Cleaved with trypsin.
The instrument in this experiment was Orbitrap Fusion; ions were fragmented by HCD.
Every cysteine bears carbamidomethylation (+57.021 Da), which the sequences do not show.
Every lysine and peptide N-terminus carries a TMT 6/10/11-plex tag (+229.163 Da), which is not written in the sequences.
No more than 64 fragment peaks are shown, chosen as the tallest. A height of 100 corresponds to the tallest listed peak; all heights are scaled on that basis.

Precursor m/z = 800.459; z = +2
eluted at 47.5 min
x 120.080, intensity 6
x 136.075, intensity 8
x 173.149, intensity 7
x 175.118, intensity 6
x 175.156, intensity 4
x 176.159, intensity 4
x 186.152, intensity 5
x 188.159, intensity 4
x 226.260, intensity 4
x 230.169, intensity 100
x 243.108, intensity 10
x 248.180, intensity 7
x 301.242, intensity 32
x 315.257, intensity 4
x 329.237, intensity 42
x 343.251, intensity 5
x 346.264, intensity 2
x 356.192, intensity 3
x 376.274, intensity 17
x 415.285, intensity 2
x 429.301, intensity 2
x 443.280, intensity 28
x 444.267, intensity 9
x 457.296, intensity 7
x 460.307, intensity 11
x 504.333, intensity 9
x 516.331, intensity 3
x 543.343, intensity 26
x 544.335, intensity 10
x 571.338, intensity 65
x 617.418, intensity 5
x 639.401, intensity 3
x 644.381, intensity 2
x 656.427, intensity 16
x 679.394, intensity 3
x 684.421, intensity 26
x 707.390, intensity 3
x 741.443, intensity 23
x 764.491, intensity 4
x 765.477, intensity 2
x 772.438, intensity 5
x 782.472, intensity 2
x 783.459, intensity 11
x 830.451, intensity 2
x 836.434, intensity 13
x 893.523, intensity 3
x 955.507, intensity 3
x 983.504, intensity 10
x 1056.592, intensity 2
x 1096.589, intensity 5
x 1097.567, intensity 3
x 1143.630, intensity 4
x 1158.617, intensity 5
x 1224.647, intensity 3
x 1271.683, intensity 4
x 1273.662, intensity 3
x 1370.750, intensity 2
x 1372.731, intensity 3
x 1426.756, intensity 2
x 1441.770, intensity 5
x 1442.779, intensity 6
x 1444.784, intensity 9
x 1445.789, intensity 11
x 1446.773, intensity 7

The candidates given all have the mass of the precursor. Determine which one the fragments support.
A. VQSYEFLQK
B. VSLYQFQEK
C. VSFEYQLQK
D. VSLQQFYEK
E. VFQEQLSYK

A fits best. Matched b and y ions stand at 16 for A, 4 for B, 8 for C, 4 for D and 4 for E.

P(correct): 0.99
Fragment matches:
230.169	cleaved tag
329.237	b1
301.242	a1
376.274	y1
836.434	b5
983.504	b6
544.335	b3
504.333	y2
136.075	immonium Y
457.296	b2
120.080	immonium F
617.418	y3
1096.589	b7
1271.683	y8
764.491	y4
1143.630	y7
893.523	y5
955.507	a6
707.390	b4
679.394	a4
1224.647	b8
516.331	a3
429.301	a2
1056.592	y6